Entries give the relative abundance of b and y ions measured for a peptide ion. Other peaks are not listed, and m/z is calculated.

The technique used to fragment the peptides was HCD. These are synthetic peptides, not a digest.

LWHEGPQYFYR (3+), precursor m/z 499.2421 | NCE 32
175.119 31 y1
243.129 6 y3^2
338.182 38 y2
360.677 4 b6^2
424.706 9 b7^2
437.216 20 y6^2
437.230 20 b3
485.251 78 y3
566.272 7 b4
598.778 10 y9^2
623.294 31 b5
648.314 100 y4
720.346 6 b6
776.373 17 y5
848.405 17 b7
930.447 7 y7
1011.468 5 b8
1059.489 10 y8

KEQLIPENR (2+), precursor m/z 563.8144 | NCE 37
175.119 13 y1
258.145 7 b2
289.162 33 y2
386.203 7 b3
418.204 3 y3
515.257 100 y4
612.372 6 b5
628.341 37 y5
741.425 34 y6
838.467 1 b7
869.484 41 y7
998.527 40 y8

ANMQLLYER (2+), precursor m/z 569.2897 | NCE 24
175.119 11 y1
186.087 63 b2
304.162 17 y2
317.128 24 b3
411.229 4 y6^2
445.186 14 b4
467.225 69 y3
476.750 38 y7^2
533.771 8 y8^2
558.270 18 b5
580.309 85 y4
671.354 9 b6
693.393 100 y5
821.452 66 y6
834.418 2 b7
952.492 53 y7
963.460 1 b8
1066.535 1 y8

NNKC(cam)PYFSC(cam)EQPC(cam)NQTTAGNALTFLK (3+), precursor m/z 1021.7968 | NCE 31
147.113 28 y1
229.093 28 b2
260.197 37 y2
357.188 25 b3
407.265 39 y3
508.313 65 y4
517.219 100 b4
614.271 6 b5
621.397 29 y5
692.434 18 y6
777.335 30 b6
806.477 12 y7
818.412 80 y15^2
863.499 74 y8
924.403 39 b7
934.536 66 y9
1011.435 11 b8
1035.583 77 y10
1136.631 77 y11
1264.690 19 y12
1300.509 15 b10
1378.733 33 y13
1428.567 31 b11
1538.763 9 y14
1635.816 49 y15

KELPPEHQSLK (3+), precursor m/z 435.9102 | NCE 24
147.113 12 y1
234.644 1 b4^2
258.145 2 b2
260.197 1 y2
283.171 1 b5^2
306.677 15 y5^2
347.229 4 y3
347.692 1 b6^2
371.229 10 b3
416.222 6 b7^2
419.725 8 y7^2
468.251 100 y8^2
468.282 7 b4
475.287 9 y4
480.251 4 b8^2
523.767 11 b9^2
524.793 15 y9^2
565.334 1 b5
580.309 16 b10^2
589.314 11 y10^2
612.346 13 y5
694.377 6 b6
741.389 4 y6
831.436 1 b7
838.442 15 y7
935.495 9 y8
1046.526 1 b9

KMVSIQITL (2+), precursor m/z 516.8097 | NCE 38
132.102 94 y1
233.150 100 y2
260.143 6 b2
359.211 15 b3
446.243 21 b4
559.327 43 b5
687.386 44 b6
800.470 14 b7

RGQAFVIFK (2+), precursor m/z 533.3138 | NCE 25
147.113 51 y1
214.130 1 b2
280.651 4 b5^2
294.181 100 y2
330.185 17 b6^2
342.188 1 b3
386.727 14 b7^2
407.265 16 y3
413.226 2 b4
460.261 3 b8^2
506.334 3 y4
560.294 13 b5
653.402 1 y5
659.362 53 b6
724.439 1 y6
772.446 89 b7
909.519 2 y8
919.515 39 b8

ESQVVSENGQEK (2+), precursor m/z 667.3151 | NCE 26
147.113 2 y1
217.082 2 b2
276.155 3 y2
345.140 21 b3
396.180 1 y7^2
404.214 1 y3
444.209 23 b4
445.714 2 y8^2
461.235 5 y4
495.249 1 y9^2
543.277 9 b5
559.278 5 y10^2
575.278 10 y5
602.794 2 y11^2
630.309 1 b6
704.321 13 y6
759.352 1 b7
791.353 100 y7
873.395 4 b8
890.421 84 y8
989.490 30 y9
1058.475 1 b10
1117.548 3 y10
1187.517 1 b11

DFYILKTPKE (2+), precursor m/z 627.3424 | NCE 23
148.060 8 y1
263.103 52 b2
276.155 9 y2
373.208 37 y3
414.763 7 y7^2
426.166 96 b3
474.256 35 y4
496.295 100 y8^2
539.250 55 b4
553.816 12 b9^2
569.829 39 y9^2
602.351 46 y5
652.334 24 b5
715.435 89 y6
780.429 4 b6
828.519 58 y7
881.477 20 b7
978.529 2 b8
991.582 31 y8
1106.625 2 b9

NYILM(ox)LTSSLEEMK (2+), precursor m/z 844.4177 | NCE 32
147.113 15 y1
278.114 100 b2
278.153 17 y2
391.198 97 b3
407.196 11 y3
504.282 12 b4
536.238 19 y4
649.323 15 y5
651.317 10 b5
736.355 14 y6
764.401 3 b6
823.387 30 y7
924.434 48 y8
1037.518 46 y9
1184.554 28 y10
1297.638 36 y11
1410.722 9 y12

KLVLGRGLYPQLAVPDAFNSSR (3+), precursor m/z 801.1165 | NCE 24
175.119 4 y1
447.209 25 y8^2
454.339 3 b4
496.743 5 y9^2
500.819 5 b9^2
613.374 15 b11^2
669.916 28 b12^2
681.331 5 y6
701.360 10 y13^2
705.435 70 b13^2
754.969 94 b14^2
782.891 5 y14^2
796.358 4 y7
893.411 100 y8
992.480 14 y9
1000.630 12 b9
1031.047 5 y19^2
1063.517 46 y10
1080.582 9 y20^2
1176.601 5 y11

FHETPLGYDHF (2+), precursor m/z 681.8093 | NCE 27
166.086 65 y1
285.135 100 b2
303.145 20 y2
414.177 32 b3
515.225 24 b4
599.270 51 b10^2
608.275 55 y10^2
638.257 15 y5
848.394 52 y7
949.441 37 y8
1060.473 35 b9
1078.484 71 y9

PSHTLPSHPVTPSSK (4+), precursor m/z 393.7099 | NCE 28
147.113 39 y1
161.579 5 b3^2
185.092 10 b2
209.618 5 y4^2
212.103 16 b4^2
234.145 11 y2
260.142 3 y5^2
268.645 12 b5^2
321.177 7 y3
322.151 32 b3
346.186 14 y10^3
358.203 40 y7^2
360.687 3 b7^2
418.230 35 y4
423.199 42 b4
426.732 31 y8^2
429.217 11 b8^2
470.248 10 y9^2
477.743 5 b9^2
492.260 9 y14^3
518.775 100 y10^2
519.277 86 y5
527.277 6 b10^2
536.283 9 b5
575.317 6 y11^2
577.801 9 b11^2
618.346 13 y6
715.398 67 y7
720.367 6 b7